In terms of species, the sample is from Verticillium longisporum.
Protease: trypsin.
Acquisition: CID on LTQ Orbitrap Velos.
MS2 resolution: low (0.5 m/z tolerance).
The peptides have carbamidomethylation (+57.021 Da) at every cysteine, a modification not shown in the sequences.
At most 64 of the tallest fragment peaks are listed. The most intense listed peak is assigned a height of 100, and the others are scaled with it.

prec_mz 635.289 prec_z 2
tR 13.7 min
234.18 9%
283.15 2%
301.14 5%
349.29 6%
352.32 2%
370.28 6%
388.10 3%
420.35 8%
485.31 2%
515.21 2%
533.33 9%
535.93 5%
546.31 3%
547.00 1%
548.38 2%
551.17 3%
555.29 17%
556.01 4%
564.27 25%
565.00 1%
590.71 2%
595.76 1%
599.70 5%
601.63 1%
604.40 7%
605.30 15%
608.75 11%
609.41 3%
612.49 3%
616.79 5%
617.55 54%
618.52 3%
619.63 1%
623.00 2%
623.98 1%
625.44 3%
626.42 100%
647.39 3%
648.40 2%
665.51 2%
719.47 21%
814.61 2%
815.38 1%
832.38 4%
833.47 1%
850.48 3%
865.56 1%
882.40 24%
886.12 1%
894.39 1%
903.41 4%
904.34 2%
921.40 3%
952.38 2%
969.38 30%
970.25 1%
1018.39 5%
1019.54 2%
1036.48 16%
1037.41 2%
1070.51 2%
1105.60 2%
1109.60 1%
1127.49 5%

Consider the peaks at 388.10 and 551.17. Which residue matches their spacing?
The gap comes to 163.07. The residue that fits is tyrosine (Y), residue mass 163.06.

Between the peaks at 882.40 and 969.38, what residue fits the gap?
The spacing of 86.98 matches serine (S), whose residue mass is 87.03.

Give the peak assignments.
234.18: y2, 301.14: b4, 349.29: y3, 370.28: b5-H2O, 388.10: b5, 420.35: y4, 533.33: b6-H2O, 535.93: y10++, 548.38: y5, 551.17: b6, 555.29: y11-H2O++, 564.27: y11++, 599.70: y12++, 605.30: y6, 626.42: prec-H2O++, 647.39: b7-H2O, 719.47: y7, 832.38: b9-H2O, 833.47: b9-H2O isotope, 850.48: b9, 882.40: y8, 903.41: b10-H2O, 921.40: b10, 969.38: y9, 970.25: y9 isotope, 1018.39: b11-H2O, 1036.48: b11, 1037.41: b11 isotope, 1127.49: y11

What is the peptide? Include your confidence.
1. AAGTSYNGQADSK	99%

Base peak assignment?
At m/z 626.42 the ion is prec-H2O++, which denotes the whole peptide after loss of water.

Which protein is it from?
Nucleolar GTP-binding protein 2 (BN1708_010582, A0A0G4KSF4), residues 959 to 971; the same sequence is also encoded elsewhere (other genes: 1).